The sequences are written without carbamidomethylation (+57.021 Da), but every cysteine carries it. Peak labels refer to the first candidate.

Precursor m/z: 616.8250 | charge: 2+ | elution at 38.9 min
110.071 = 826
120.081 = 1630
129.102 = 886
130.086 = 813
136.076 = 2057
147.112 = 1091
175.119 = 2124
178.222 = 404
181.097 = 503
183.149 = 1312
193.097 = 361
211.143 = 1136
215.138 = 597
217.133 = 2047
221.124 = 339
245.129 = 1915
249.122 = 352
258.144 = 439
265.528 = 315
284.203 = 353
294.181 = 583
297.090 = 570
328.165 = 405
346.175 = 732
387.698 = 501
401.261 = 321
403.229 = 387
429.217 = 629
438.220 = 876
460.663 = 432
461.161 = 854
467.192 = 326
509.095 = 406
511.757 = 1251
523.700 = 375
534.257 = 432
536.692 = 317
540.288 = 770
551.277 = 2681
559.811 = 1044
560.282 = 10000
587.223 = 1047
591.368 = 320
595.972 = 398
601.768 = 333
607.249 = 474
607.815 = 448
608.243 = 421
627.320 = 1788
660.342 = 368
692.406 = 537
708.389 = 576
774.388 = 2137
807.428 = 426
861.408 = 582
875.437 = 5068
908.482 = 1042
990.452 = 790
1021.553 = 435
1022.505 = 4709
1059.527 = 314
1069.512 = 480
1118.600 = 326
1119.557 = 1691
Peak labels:
110.071: H immonium
120.081: F immonium
175.119: y1
183.149: a2
211.143: b2
217.133: int(PF-CO)
245.129: int(PF)
249.122: int(FT)
328.165: int(PFT-H2O)
346.175: int(PFT)
387.698: y6^2
403.229: y3
429.217: y7-H2O^2
438.220: y7^2
511.757: y8^2
540.288: y4
551.277: y9-H2O^2
560.282: y9^2
607.815: parent-H2O^2
627.320: y5
774.388: y6
875.437: y7
1022.505: y8
1119.557: y9
Proposed sequence: IPFTFSHLDR (high)
Formula: C58H85N15O15
Calculated mass: 1231.6350 Da
Mass error: +0.4 ppm
Explained intensity: 67%
Precursor neutral mass: 1231.635 Da

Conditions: Sample details: run type: standard. Acquired with HCD fragmentation. These are synthetic peptides, not a digest.